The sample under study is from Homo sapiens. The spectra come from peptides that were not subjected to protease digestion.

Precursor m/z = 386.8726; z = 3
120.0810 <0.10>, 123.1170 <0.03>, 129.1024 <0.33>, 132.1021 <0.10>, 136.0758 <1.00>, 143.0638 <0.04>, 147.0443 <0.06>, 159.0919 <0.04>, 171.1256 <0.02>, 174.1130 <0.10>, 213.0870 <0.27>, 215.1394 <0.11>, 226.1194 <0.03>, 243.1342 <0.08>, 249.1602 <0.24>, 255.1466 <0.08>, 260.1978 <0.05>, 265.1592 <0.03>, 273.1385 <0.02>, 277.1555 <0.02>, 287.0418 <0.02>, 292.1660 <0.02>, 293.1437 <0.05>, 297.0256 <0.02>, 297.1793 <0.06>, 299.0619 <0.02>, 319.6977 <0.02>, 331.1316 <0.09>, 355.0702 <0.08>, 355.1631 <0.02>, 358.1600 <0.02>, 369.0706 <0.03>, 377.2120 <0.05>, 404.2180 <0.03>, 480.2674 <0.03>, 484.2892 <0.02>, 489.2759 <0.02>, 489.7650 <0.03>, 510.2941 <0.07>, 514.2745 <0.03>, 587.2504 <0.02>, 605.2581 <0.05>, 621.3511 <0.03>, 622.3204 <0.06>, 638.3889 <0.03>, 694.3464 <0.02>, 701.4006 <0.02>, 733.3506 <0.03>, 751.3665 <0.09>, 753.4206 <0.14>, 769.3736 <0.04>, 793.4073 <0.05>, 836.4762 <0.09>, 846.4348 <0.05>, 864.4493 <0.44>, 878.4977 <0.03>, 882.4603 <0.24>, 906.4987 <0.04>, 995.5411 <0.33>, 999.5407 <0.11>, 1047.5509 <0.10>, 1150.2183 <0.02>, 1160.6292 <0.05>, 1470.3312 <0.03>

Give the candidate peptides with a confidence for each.
YLEDKSYKL
Chance of being right: 99%

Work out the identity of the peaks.
132.1021: y1
260.1978: y2
510.2941: y4
638.3889: y5
319.6977: y5^2
753.4206: y6
377.2120: y6^2
882.4603: y7
995.5411: y8
277.1555: b2
864.4493: y7-H2O
489.7650: y8-NH3^2
249.1602: a2
215.1394: int(LE-CO)
243.1342: int(LE)
292.1660: int(YK)
358.1600: int(LED)
136.0758: imm. Y
Likely interfering peptide: IVRDHWVHV (3+), giving y2 255.1466, b4 484.2892, b5 621.3511, b7 906.4987, y8 1047.5509